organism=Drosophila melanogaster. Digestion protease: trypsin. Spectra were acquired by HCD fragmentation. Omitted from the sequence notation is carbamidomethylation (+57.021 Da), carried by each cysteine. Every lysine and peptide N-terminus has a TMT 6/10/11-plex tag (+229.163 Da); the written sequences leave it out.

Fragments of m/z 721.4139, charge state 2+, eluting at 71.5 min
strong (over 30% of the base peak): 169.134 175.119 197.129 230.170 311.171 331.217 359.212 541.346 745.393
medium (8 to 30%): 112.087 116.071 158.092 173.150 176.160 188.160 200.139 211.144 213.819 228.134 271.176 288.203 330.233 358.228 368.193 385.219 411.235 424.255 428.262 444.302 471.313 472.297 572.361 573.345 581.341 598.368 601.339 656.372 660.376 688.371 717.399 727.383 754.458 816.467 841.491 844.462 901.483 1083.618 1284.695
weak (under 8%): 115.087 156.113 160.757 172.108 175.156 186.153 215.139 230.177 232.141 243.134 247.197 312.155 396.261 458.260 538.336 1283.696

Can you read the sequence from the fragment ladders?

The neutral mass of the precursor (m/z 721.4139, 2+) is 1440.813 Da.

y ions: C-terminus first, starting mass water plus a proton (19.018):
y1 175.119: +156.101 = R
y2 288.203: +113.084 = L/I
y? 598.368: +310.165 = a stretch that the mass alone does not identify
y? 754.458: +156.090 = a gap (could be R, or G + V, in either order)
y? 841.491: +87.033 = S
y? 1083.618: +242.127 = a gap (could be E + L/I, in either order)
What remains between the final y ion and the whole peptide (MH+)? 358.20 = E with the terminal +229.16

b series, N-terminal end first, starting from the mass of a proton (1.007):
b1 359.212: +358.205 = E with the terminal +229.16
b2 472.297: +113.085 = L/I
b3 601.339: +129.042 = E
b4 688.371: +87.032 = S
b5 745.393: +57.022 = G
b6 844.462: +99.069 = V

Together the steps give ELESGV{310.165}LR, with each open stretch written as its mass. Read L as L or I.

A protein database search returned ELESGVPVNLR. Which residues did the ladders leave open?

PVN accounts for the 310.165 gap (calc. 310.164).
Calculated mass 1440.814 Da; observed 1440.813 Da.

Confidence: very strong, 99%
Labelled peaks: 112.09 -> R-NH3 immonium | 158.09 -> y1-NH3 | 175.12 -> y1 | 230.17 -> intact tag | 271.18 -> y2-NH3 | 288.20 -> y2 | 311.17 -> internal PVN | 331.22 -> a1 | 359.21 -> b1 | 385.22 -> y3-NH3 | 424.26 -> internal PVNL | 444.30 -> a2 | 472.30 -> b2 | 573.35 -> a3 | 581.34 -> y5-NH3 | 598.37 -> y5 | 601.34 -> b3 | 660.38 -> a4 | 688.37 -> b4 | 717.40 -> a5 | 727.38 -> b5-H2O | 745.39 -> b5 | 754.46 -> y7 | 816.47 -> a6 | 841.49 -> y8 | 844.46 -> b6 | 1083.62 -> y10